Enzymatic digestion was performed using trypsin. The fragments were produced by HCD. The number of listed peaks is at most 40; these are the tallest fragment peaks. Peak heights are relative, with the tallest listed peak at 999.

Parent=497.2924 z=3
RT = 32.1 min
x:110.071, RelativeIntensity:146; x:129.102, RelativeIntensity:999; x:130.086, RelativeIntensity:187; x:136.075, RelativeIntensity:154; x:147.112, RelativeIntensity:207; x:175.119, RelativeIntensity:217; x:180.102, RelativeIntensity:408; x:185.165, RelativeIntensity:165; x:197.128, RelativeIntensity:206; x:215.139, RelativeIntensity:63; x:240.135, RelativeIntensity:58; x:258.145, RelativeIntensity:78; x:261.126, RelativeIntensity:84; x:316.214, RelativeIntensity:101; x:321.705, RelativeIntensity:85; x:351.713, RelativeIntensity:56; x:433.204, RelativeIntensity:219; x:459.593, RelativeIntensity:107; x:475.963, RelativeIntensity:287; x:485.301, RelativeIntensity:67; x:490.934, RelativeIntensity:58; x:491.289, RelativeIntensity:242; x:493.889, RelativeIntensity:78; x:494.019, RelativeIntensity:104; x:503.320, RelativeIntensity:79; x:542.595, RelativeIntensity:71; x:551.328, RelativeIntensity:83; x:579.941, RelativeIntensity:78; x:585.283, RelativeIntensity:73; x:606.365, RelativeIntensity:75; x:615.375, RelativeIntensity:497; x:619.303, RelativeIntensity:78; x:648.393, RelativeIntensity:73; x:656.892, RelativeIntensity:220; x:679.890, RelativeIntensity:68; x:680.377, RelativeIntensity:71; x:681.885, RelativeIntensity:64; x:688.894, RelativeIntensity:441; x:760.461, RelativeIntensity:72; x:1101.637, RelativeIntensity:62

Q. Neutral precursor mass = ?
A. 1488.855 Da, found by subtracting 1.00728 from the m/z and multiplying the difference by 3.

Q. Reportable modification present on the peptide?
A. Yes, it has oxidation on M2.

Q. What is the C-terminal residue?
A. K, lysine.

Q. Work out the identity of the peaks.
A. 147.112 is y1 +K, 503.320 is y4 +KVE, 316.214 is y5^2 +K, 760.461 is y6 +E, 1101.637 is y9 +DIL, 551.328 is y9^2, 615.375 is y10^2 +K, 688.894 is y11^2 +M(ox), 261.126 is b2 +IM(ox), 129.102 is y1-H2O, 130.086 is y1-NH3, 258.145 is y2-H2O, 485.301 is y4-H2O, 606.365 is y10-H2O^2, 656.892 is y11-CH4SO^2, 679.890 is y11-H2O^2, 680.377 is y11-NH3^2, 197.128 is b2-CH4SO, 475.963 is p-CH4SO^3, 491.289 is p-H2O^3

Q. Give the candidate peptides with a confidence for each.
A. IM(ox)KDILEKKVEK
Estimated probability: 0.99

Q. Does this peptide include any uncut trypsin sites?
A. Cleavage did not occur after K3, K8 and K9; the total is 3.